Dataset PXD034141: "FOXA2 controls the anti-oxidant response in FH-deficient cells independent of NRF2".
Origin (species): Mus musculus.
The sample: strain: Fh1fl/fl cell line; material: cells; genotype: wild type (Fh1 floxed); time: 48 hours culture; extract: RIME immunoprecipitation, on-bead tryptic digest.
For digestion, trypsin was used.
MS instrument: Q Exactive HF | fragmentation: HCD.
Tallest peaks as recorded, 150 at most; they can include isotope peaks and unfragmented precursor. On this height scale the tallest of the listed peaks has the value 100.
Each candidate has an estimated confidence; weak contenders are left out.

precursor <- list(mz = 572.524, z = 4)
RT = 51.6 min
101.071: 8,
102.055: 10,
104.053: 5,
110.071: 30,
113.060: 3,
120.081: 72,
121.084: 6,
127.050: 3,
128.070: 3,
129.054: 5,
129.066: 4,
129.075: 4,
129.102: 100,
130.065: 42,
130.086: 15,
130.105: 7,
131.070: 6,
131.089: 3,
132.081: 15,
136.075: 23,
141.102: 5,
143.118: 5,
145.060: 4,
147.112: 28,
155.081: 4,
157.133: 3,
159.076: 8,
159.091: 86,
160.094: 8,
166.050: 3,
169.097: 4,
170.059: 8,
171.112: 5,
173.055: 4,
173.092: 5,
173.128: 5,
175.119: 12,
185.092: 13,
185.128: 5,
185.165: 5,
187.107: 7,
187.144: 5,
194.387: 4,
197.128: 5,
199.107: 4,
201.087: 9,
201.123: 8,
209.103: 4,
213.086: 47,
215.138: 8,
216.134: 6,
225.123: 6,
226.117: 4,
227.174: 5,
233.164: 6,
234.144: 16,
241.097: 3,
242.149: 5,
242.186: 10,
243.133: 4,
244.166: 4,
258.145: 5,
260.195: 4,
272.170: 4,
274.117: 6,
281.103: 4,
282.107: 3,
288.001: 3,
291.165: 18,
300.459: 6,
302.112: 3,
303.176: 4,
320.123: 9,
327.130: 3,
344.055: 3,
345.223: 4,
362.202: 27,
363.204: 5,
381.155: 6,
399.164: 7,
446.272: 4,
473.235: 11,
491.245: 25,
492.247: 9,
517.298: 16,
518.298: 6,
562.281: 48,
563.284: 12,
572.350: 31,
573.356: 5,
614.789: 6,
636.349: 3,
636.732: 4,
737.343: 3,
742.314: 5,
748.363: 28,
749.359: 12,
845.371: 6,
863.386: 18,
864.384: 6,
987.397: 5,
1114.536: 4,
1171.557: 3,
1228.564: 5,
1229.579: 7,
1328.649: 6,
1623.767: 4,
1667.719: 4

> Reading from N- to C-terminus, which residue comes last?
Lysine, symbol K.

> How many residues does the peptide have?
It contains 21 residues.

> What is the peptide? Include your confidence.
1. LKEEFQHAMGGVPDWAEAGSK | 0.99

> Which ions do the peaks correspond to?
101.071 immonium Q
102.055 immonium E
104.053 immonium M
110.071 immonium H
120.081 immonium F
121.084 immonium F 13C
127.050 internal GS-18
129.066 internal AG
129.102 y1-18
130.086 y1-17
130.105 y1-18 13C
131.089 y1-17 13C
145.060 internal GS
147.112 y1
159.091 immonium W
160.094 immonium W 13C
173.092 y4-17^2+
185.092 internal PD-28
197.128 internal VP
201.087 internal AE
209.103 internal HA
213.086 internal PD
216.134 y2-18
234.144 y2
242.186 b2
258.145 internal KE
274.117 internal DW-28
291.165 y3
302.112 internal DW
362.202 y4
363.204 y4 13C
399.164 internal PDW
473.235 y5-18
491.245 y5
492.247 y5 13C
562.281 y6
563.284 y6 13C
614.789 b11^2+
748.363 y7
845.371 y8-18
863.386 y8
864.384 y8 13C
1114.536 b9
1171.557 b10
1228.564 b11

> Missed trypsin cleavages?
No cut occurred after K2, so the count is 1.

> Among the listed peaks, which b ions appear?
b2, b9, b10 and b11.

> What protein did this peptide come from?
U3 small nucleolar RNA-associated protein 18 homolog (Utp18, Q5SSI6), residues 177 to 197.